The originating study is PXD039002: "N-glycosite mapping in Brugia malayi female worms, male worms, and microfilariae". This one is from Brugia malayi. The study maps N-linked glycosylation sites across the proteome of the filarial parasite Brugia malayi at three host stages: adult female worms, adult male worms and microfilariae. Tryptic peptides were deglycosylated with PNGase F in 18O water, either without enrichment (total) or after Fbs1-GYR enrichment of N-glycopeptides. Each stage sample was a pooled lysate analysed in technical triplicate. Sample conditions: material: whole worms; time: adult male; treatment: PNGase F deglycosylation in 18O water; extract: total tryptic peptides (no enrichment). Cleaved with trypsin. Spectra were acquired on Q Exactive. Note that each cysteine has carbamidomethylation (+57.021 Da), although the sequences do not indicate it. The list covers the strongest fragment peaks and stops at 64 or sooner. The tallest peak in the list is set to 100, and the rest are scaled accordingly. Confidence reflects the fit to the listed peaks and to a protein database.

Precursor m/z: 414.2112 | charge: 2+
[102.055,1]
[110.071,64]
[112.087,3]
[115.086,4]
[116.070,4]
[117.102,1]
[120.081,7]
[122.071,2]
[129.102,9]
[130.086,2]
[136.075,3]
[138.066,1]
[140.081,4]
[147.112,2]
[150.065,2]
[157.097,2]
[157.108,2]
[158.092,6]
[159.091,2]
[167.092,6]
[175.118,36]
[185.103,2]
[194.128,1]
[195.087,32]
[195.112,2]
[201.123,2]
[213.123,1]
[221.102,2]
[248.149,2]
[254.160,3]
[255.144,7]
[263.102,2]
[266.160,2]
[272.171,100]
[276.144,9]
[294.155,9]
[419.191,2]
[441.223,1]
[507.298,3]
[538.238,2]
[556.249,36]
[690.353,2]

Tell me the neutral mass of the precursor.
A neutral mass of 826.408 Da follows from (m/z − 1.00728) × 2.

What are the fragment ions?
y1 = 175.118 | y2 = 272.171 | y6 = 690.353 | b2 = 195.087 | b3 = 294.155 | b4 = 441.223 | b5 = 556.249 | y1-18 = 157.108 | y1-17 = 158.092 | y2-18 = 254.160 | y2-17 = 255.144 | b3-18 = 276.144 | b5-18 = 538.238 | a2 = 167.092 | a3 = 266.160 | int GV-28 = 129.102 | int GV = 157.097 | int FD = 263.102 | int GVFD = 419.191 | H immonium = 110.071 | R-17 immonium = 112.087 | F immonium = 120.081

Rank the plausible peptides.
HGVFDPR [99%]

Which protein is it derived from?
Malate dehydrogenase (bma-mdh-2, A0A0H5SP26), residues 200 to 206.

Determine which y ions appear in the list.
y1, y2 and y6.

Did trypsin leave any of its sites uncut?
None were missed.